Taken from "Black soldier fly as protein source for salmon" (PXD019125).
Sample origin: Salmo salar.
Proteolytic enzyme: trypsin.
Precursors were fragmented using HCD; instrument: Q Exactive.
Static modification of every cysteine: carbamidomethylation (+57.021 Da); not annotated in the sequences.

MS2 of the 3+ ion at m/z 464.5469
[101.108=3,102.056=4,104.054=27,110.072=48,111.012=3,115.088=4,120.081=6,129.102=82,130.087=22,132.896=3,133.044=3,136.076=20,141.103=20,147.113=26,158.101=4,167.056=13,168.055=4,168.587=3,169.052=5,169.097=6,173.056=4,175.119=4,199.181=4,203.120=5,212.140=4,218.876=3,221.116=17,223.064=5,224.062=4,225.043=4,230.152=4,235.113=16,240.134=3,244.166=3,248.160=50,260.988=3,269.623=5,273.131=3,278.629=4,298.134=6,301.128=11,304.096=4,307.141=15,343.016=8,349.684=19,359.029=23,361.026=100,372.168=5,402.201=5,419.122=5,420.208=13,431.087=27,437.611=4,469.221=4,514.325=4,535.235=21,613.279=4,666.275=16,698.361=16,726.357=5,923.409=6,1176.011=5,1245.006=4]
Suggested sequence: PAYHSGLMDGDTK
Posterior probability: 99%
Monoisotopic mass: 1390.6187 Da | Precursor mass error: +0.1 ppm | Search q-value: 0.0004 | Residues the ladder does not order: P1-A2, Y3-H4, G10-D11
Peaks accounted for: 147.113 y1; 248.160 y2; 420.208 y4; 535.235 y5; 666.275 y6; 923.409 y9; 169.097 b2; 469.221 b4; 235.113 b4(2+); 278.629 b5(2+); 613.279 b6; 307.141 b6(2+); 726.357 b7; 129.102 y1-H2O; 130.087 y1-NH3; 230.152 y2-H2O; 402.201 y4-H2O; 269.623 b5-H2O(2+); 298.134 b6-H2O(2+); 141.103 a2; 698.361 a7; 173.056 int DG; 301.128 int YH; 304.096 int MDG; 372.168 int AYH; 419.122 int MDGD; 101.108 immonium K; 104.054 immonium M; 110.072 immonium H; 136.076 immonium Y